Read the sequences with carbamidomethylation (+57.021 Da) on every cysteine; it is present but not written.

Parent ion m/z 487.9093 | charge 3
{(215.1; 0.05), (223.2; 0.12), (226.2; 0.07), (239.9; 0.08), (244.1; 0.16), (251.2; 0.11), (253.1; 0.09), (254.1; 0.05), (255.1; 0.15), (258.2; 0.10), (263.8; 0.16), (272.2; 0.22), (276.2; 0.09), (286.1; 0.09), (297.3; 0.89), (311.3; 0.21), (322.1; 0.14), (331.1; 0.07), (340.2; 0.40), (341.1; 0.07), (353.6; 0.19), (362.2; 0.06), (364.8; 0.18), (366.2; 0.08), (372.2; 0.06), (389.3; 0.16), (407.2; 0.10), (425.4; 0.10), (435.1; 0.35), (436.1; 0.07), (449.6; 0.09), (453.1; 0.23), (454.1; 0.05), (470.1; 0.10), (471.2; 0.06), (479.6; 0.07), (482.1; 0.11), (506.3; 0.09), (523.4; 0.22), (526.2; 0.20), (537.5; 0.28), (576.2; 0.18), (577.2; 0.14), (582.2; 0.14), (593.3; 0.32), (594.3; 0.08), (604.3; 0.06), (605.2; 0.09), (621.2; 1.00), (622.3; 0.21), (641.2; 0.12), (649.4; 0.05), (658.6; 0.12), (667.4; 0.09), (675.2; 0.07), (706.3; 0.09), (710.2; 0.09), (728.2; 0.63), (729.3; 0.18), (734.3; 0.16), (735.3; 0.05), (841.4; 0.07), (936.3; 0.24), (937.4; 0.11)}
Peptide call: DRYWISDHIEK
Chance of being right: 99%
Calculated monoisotopic mass: 1460.7048 Da; Bond coverage: 9 of 10; Protein: Polyketide synthase PksN (pksN, O31782); Position in protein: 3178-3188; Species: Bacillus subtilis; Neutral mass: 1460.706 Da
Ion assignments:
244.1,a(2)
263.8,y(4)++
272.2,b(2)
276.2,y(2)
311.3,b(4)++
364.8,y(6)++
372.2,y(3)-NH3
389.3,y(3)
407.2,a(3)
435.1,b(3)
436.1,b(3) iso1
482.1,parent-H2O+++
526.2,y(4)
537.5,b(8)++
604.3,b(4)-NH3
621.2,b(4)
622.3,b(4) iso1
641.2,y(5)
649.4,b(10)-H2O++
658.6,b(10)++
728.2,y(6)
729.3,y(6) iso1
734.3,b(5)
735.3,b(5) iso1
841.4,y(7)
936.3,b(7)
937.4,b(7) iso1

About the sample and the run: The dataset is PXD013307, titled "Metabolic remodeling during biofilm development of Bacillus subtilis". Material from Bacillus subtilis subsp. subtilis NCIB 3610 = ATCC 6051 = DSM 10 was analysed. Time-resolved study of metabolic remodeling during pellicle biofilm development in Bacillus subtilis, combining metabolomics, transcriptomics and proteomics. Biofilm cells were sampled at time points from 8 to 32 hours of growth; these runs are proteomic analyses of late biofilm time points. Recorded for this sample: strain: NCIB 3610; material: pellicle biofilm cells; time: 32 h. Protease for the digest: trypsin. Peptide fragmentation: HCD. Expect fragment mass errors of up to 0.5 m/z.